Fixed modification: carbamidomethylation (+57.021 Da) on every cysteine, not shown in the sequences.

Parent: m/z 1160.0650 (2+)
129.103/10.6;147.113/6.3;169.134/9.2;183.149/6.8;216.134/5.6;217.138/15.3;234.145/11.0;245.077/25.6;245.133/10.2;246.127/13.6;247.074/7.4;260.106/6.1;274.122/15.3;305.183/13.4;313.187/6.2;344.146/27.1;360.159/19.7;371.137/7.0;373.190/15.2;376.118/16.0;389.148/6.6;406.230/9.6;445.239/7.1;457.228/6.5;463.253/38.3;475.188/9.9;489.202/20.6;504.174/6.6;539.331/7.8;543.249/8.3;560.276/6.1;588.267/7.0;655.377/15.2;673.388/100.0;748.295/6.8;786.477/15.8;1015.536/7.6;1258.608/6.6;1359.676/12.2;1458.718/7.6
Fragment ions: y7+ at 673.388 | y5+ at 463.253 | int(DEV) at 344.146 | int(DE) at 245.077 | b4+ at 489.202 | b3+ at 360.159 | int(MDE) at 376.118 | y8+ at 786.477 | int(CI) at 274.122 | a2+ at 217.138 | int(VCI) at 373.190 | y7-H2O+ at 655.377 | int(CI-CO) at 246.127 | y3+ at 305.183 | y13+ at 1359.676 | y2+ at 234.145 | y1-H2O+ at 129.103 | b2+ at 245.133 | int(MDEV) at 475.188 | y4+ at 406.230 | y10+ at 1015.536 | y14+ at 1458.718 | int(MD) at 247.074 | y5-H2O+ at 445.239 | b5+ at 588.267 | int(EVC-H2O) at 371.137 | b6+ at 748.295 | int(DEVC) at 504.174 | int(EVC) at 389.148 | y12+ at 1258.608 | y1+ at 147.113 | int(VC) at 260.106 | a5+ at 560.276 | y2-H2O+ at 216.134
Best candidate: LMDEVCIVTDQNDLPIGTASK
ID confidence: 99%
Modifications: only the fixed ones; Formula: C97H163N25O36S2; Taxon: Neurospora crassa; Neutral mass: 2318.115 Da; Residues the ladder does not order: L1-M2, D10-Q11, N12-D13, P15-I16

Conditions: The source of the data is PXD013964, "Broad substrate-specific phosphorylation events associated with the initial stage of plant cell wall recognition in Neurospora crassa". organism=Neurospora crassa. Enzyme used for proteolysis: trypsin. These spectra were measured on Q Exactive.